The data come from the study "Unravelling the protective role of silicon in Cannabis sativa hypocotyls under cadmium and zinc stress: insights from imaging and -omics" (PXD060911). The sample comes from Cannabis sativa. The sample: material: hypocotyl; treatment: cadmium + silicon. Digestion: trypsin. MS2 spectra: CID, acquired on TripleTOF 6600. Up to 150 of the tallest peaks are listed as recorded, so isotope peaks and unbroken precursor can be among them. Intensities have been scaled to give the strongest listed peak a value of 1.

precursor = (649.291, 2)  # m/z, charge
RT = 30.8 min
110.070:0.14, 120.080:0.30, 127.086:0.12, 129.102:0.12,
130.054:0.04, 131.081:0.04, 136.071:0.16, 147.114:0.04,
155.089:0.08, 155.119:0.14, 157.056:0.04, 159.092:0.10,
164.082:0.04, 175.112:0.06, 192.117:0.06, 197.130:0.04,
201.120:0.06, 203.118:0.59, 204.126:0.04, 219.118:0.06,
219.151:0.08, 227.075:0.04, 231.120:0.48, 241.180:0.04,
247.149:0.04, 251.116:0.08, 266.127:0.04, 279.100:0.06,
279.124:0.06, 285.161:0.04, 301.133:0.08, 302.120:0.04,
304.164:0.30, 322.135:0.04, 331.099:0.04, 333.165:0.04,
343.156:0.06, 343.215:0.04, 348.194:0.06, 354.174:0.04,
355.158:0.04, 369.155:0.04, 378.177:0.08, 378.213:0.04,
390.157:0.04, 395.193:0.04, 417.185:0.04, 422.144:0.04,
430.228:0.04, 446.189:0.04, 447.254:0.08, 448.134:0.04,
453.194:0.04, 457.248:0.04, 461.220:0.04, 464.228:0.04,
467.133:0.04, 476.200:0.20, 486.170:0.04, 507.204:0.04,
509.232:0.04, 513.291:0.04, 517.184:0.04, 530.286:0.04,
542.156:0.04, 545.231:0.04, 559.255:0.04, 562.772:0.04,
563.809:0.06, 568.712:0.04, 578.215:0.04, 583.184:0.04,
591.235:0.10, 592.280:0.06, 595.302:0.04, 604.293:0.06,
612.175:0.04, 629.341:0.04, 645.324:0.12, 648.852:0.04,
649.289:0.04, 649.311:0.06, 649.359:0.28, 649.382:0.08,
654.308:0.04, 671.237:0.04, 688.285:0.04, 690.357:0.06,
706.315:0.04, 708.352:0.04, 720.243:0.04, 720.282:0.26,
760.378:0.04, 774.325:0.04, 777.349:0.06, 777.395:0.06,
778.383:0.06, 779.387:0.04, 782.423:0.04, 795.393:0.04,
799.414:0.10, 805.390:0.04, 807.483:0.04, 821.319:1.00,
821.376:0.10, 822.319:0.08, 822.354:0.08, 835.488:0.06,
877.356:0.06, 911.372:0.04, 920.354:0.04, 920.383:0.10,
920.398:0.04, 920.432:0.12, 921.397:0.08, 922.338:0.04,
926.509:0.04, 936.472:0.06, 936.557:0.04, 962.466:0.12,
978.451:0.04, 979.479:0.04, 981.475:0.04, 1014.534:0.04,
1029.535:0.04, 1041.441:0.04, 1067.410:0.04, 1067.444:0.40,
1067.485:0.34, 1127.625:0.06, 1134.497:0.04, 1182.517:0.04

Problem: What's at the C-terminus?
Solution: Arginine, i.e. R.

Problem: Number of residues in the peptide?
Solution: 11 amino acid residues.

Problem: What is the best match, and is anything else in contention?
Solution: VMFVTEDGDER
Probability correct: 0.99
Could also be: none

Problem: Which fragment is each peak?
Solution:
120.080,immonium F
201.120,int VT
203.118,a2
231.120,b2
304.164,y2
378.177,b3
476.200,y4
591.235,y5
720.282,y6
821.319,y7
822.319,y7 M+1
822.354,b7
920.383,y8
1067.444,y9

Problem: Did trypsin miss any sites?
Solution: Missed cleavages: none.

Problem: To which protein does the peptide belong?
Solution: Purple acid phosphatase (G4B88_019144, A0A7J6HM49), residues 171 to 181 (shared; other genes: 2).

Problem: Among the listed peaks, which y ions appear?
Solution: y2, y4, y5, y6, y7, y8 and y9.

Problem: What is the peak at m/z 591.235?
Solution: Identity of m/z 591.235: y5 - the last 5 residues (DGDER), charge 1+.